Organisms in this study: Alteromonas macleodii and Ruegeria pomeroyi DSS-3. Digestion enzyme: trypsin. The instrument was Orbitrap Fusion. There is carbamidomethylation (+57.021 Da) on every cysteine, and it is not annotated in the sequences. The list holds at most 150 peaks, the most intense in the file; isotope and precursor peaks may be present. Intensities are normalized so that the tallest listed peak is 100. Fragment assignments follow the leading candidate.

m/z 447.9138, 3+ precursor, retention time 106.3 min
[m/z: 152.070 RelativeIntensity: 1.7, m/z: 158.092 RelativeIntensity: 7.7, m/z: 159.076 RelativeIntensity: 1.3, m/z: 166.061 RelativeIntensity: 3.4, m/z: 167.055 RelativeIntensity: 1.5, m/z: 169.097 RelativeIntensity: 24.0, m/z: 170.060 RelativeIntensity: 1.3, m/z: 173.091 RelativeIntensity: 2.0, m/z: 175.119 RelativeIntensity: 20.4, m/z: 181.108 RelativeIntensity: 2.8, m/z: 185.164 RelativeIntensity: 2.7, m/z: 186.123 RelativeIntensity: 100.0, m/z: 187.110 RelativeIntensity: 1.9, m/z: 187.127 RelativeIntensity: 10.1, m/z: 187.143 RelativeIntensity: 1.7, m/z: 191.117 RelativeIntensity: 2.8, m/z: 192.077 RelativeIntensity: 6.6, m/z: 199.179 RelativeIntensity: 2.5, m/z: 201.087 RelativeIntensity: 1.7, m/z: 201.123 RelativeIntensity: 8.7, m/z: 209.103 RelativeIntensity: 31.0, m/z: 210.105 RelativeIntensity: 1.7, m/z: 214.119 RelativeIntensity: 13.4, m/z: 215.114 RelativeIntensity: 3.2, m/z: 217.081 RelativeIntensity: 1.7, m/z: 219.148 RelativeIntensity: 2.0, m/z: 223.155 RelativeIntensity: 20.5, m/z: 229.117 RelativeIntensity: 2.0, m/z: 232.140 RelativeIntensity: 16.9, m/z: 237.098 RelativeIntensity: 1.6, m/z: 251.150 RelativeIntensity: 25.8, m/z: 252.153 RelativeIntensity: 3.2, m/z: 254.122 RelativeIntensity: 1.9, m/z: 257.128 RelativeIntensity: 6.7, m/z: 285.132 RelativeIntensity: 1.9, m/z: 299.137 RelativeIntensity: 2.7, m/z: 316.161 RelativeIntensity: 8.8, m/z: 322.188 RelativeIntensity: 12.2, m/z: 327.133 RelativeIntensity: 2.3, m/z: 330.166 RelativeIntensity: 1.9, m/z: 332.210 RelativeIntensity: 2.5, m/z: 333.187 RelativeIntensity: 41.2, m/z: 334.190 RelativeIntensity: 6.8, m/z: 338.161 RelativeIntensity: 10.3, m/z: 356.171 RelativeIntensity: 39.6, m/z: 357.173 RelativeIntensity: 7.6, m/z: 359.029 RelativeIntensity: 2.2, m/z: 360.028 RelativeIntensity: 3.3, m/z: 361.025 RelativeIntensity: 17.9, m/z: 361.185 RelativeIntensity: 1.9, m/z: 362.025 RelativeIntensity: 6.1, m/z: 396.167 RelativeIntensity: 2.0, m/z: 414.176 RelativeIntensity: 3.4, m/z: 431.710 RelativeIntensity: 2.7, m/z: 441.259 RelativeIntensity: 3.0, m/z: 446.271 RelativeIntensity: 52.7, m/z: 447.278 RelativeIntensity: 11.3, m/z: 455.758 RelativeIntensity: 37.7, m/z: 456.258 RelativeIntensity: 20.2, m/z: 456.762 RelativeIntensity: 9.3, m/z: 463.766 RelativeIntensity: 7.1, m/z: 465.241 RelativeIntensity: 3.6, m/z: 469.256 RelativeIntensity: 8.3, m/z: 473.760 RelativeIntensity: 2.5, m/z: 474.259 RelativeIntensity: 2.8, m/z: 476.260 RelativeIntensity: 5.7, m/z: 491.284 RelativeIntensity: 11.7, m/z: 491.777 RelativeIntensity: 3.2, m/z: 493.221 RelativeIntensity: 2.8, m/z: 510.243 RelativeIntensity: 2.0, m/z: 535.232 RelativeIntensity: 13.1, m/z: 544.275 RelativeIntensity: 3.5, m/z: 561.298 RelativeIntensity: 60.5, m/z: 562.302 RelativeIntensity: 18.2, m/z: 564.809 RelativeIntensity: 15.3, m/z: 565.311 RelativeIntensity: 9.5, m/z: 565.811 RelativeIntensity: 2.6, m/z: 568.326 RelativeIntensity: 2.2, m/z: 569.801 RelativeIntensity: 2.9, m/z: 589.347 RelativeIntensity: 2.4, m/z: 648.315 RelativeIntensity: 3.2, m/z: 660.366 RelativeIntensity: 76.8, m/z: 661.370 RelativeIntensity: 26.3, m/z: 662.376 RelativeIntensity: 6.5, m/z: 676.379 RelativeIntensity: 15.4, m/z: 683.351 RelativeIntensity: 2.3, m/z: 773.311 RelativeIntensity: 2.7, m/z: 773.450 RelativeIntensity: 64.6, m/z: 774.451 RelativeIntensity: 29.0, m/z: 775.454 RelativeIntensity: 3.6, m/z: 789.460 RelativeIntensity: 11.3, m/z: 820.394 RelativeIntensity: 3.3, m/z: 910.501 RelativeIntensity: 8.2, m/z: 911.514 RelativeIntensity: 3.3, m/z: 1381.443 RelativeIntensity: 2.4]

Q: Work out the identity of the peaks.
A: 175.12 is y(1), 232.14 is y(2), 333.19 is y(3), 446.27 is y(4), 561.30 is y(5), 660.37 is y(6), 773.45 is y(7), 910.50 is y(8), 455.76 is y(8)(2+), 564.81 is y(10)(2+), 214.12 is b(2), 361.19 is b(3), 158.09 is y(1)-NH3, 215.11 is y(2)-NH3, 316.16 is y(3)-NH3, 544.28 is y(5)-NH3, 186.12 is a(2), 159.08 is int. TG, 181.11 is int. AH-CO, 201.12 is int. DL-CO, 209.10 is int. AH, 223.16 is int. HL-CO, 229.12 is int. DL, 251.15 is int. HL, 322.19 is int. AHL, 330.17 is int. DLT, 356.17 is int. FAH, 465.24 is int. HLVD, 469.26 is int. FAHL, 187.13 is a(2)+i, 210.11 is int. AH+i, 252.15 is int. HL+i, 334.19 is y(3)+i, 357.17 is int. FAH+i, 447.28 is y(4)+i, 456.26 is y(8)(2+)+i, 456.76 is y(8)(2+)+2i, 562.30 is y(5)+i, 565.31 is y(10)(2+)+i, 565.81 is y(10)(2+)+2i, 661.37 is y(6)+i, 662.38 is y(6)+2i, 774.45 is y(7)+i, 775.45 is y(7)+2i

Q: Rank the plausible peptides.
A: {"NVFAHLVDLTGR": "99%"}

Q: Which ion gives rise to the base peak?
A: m/z 186.123 is identified as a(2), representing the first 2 residues (NV), charge 1+, minus CO.

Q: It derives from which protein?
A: Metallo-beta-lactamase family protein (SPO2174, Q5LRF5, Ruegeria pomeroyi), residues 275 to 286.